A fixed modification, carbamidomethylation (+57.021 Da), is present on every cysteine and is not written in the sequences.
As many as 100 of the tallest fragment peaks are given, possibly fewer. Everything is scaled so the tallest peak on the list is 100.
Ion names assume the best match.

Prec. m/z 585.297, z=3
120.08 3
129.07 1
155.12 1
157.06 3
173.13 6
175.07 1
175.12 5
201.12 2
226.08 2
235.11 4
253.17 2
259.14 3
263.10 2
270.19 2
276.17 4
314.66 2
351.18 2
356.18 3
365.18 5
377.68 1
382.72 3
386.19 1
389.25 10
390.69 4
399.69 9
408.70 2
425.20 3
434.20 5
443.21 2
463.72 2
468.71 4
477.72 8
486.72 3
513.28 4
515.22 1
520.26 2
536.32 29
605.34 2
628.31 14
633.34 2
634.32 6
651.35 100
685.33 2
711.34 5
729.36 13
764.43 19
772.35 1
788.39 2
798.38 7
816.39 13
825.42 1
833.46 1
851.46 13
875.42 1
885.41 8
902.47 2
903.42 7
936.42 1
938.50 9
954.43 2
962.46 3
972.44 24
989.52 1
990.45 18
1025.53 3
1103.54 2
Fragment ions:
ion	m/z
y1 +R	175.12
y2 +T	276.17
y3 +L	389.25
y4 +F	536.32
y5 +N[Deamidated]	651.35
y6 +I	764.43
y6^2	382.72
y7 +S	851.46
y8 +S	938.50
y9 +S	1025.53
b2 +IR	270.19
b4 +QD	513.28
b5 +D	628.31
b5^2	314.66
b6 +T	729.36
b6^2	365.18
b7 +S	816.39
b7^2	408.70
b8 +S	903.42
b9 +S	990.45
b10 +I	1103.54
y2-NH3	259.14
y5-H2O	633.34
y5-NH3	634.32
y7-H2O	833.46
b2-NH3	253.17
b6-H2O	711.34
b6-H2O^2	356.18
b7-H2O	798.38
b7-H2O^2	399.69
b8-H2O	885.41
b8-H2O^2	443.21
b9-H2O	972.44
b9-H2O^2	486.72
a9	962.46
SS-H2O internal	157.06
SI-CO internal	173.13
SS internal	175.07
SI internal	201.12
N[Deamidated]F-CO internal	235.11
N[Deamidated]F internal	263.10
RQDD internal	515.22
Imm-F	120.08
Leading candidate: IRQDDTSSSIN[Deamidated]FLTR
Match probability: 99%
Molecular formula: C73H120N22O28
Matched intensity: 87%
Bond coverage: 12 of 14
Source protein: DNA polymerase beta (POLB, P06746)
Neutral mass: 1752.869 Da
Residues whose order the peaks leave open: I1-R2, Q3-D4

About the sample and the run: The specimen is from Homo sapiens. Protease for the digest: trypsin. Fragmentation technique: HCD.